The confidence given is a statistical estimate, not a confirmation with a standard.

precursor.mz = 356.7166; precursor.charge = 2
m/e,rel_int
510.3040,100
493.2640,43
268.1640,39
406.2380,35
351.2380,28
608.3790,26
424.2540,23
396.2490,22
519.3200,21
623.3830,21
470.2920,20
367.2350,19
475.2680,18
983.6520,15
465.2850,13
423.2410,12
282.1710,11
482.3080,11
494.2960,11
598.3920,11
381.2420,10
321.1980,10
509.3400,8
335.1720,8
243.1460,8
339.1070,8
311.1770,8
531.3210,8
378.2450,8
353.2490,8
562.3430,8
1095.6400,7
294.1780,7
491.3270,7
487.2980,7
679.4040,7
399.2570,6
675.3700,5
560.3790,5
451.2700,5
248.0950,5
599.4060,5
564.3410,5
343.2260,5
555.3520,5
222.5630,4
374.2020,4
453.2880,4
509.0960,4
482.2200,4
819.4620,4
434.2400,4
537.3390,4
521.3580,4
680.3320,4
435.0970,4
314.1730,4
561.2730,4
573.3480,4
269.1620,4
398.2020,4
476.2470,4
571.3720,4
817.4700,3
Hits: {"NKPLGLA": "98%"}
Mods: none
Formula: C32H57N9O9
Explained intensity: 29%
Bond coverage: 5 of 6
Observed mass: 711.419 Da
Peptide ends: one end was not made by the enzyme
Peak annotations:
y5: 470.2920
y6 +K: 598.3920
b2 +NK: 243.1460
b4 +PL: 453.2880
b5 +G: 510.3040
b6 +L: 623.3830
a5: 482.3080
int PLG: 268.1640

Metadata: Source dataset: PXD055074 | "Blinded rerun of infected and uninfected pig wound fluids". Origin (species): Sus scrofa domesticus. Sample details: material: wound fluid from dressing; time: 24 hours post infection (day 1); extract: endogenous peptides (30 kDa filtrate). Proteins were subjected to digestion with trypsin. Data acquired on timsTOF HT.